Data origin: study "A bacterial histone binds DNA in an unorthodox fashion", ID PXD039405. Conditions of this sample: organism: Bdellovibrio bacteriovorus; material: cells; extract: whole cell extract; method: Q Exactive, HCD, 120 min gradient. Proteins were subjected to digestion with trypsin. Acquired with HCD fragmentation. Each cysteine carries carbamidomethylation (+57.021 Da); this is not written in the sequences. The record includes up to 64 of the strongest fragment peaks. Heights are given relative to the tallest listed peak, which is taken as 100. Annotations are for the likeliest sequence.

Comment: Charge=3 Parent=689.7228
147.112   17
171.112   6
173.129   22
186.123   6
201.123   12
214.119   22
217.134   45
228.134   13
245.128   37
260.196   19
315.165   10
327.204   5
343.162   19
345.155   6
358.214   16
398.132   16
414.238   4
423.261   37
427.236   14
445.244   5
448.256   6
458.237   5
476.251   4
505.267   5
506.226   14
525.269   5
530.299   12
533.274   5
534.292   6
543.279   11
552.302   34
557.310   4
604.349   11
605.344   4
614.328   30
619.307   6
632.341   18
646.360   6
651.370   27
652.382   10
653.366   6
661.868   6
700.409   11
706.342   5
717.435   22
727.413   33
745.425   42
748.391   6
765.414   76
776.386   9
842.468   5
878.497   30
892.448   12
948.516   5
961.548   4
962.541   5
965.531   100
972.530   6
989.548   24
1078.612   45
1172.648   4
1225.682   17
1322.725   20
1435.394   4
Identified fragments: y1 (147.11), y2 (260.20), y3 (423.26), y4 (552.30), y5 (651.37), y6 (765.41), y7 (878.50), y8 (965.53), y9 (1078.61), y10 (1225.68), y11 (1322.73), y11++ (661.87), b2 (171.11), b4 (327.20), b7 (632.34), b8 (745.43), b9 (842.47), b10 (989.55), y4-H2O (534.29), y6-NH3 (748.39), b6-H2O (557.31), b7-H2O (614.33), b8-H2O (727.41), a7 (604.35), a10 (961.55), int. LS-CO (173.13), int. NV-CO (186.12), int. LS (201.12), int. NV (214.12), int. PF-CO (217.13), int. LN (228.13), int. PF (245.13), int. SLN (315.17), int. NVE (343.16), int. LPF (358.21), int. PFLS (445.24), int. VEYL (505.27), int. NVEY (506.23)
Putative IDs: {"LGVGFTGLPFLSLNVEYLK": "confident"}
PTMs: none; Theoretical neutral mass: 2066.1452 Da; Bonds covered: 14 of 18; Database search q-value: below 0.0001; Protein: Uncharacterized protein (Bd2754, Q6MJM0); Location: 127-145; Species: Bdellovibrio bacteriovorus